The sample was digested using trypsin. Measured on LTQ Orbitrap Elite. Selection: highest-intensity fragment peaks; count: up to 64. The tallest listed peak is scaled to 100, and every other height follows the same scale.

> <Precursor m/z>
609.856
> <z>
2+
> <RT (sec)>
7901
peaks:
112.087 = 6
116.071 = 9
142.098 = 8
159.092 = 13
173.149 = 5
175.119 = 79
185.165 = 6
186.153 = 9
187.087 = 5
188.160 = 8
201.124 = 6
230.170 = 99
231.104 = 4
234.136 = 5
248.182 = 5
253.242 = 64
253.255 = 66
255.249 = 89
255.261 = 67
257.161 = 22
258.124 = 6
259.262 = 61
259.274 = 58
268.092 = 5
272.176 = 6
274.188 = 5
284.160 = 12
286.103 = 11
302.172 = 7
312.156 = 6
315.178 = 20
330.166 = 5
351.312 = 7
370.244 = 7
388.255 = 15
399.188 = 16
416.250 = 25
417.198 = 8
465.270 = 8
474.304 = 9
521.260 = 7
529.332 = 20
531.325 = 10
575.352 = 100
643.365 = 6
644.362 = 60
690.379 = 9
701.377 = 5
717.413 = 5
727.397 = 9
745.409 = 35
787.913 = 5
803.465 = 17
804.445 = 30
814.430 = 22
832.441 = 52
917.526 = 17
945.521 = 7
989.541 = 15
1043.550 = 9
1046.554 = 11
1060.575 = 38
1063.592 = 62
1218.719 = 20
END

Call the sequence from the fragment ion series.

The neutral mass calculated from the precursor m/z 609.856 and charge 2+ is 1217.697 Da.

y ladder (C-terminus first), start = water + proton (19.018):
y1 175.119: +156.101 = R
y2 274.188: +99.069 = V
y4 474.304: +200.116 = maybe L/I + S, or T + V; order not shown
y5 575.352: +101.048 = T
y6 690.379: +115.027 = D
y7 803.465: +113.086 = L/I
Mass difference, last y ion to MH+: 415.24 = W with the terminal +229.16

Reading from the N-terminal end, the b series starts at a proton (1.007):
b1 416.250: +415.243 = W with the terminal +229.16
b2 529.332: +113.082 = L/I
b3 644.362: +115.030 = D
b4 745.409: +101.047 = T
b5 832.441: +87.032 = S
b6 945.521: +113.080 = L/I
Beyond the last b ion, up to the whole peptide (MH+, less water): 255.17 = maybe R + V; order not shown

It matches [+229.1629]-WLDTSLVR, which is 1217.697 Da by calculation. The masses do not tell L from I, so that choice is not read from the ladders.

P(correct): 99%
Peaks accounted for:
mz,ion
175.119,y1
274.188,y2
474.304,y4
575.352,y5
690.379,y6
803.465,y7
416.250,b1
529.332,b2
644.362,b3
745.409,b4
832.441,b5
945.521,b6
257.161,y2-NH3
370.244,y3-NH3
727.397,b4-H2O
814.430,b5-H2O
388.255,a1
717.413,a4
804.445,a5
917.526,a6
284.160,TSL-H2O internal
302.172,TSL internal
312.156,LDT-H2O internal
330.166,LDT internal
417.198,LDTS internal
112.087,imm R-NH3
159.092,imm W
230.170,tag ion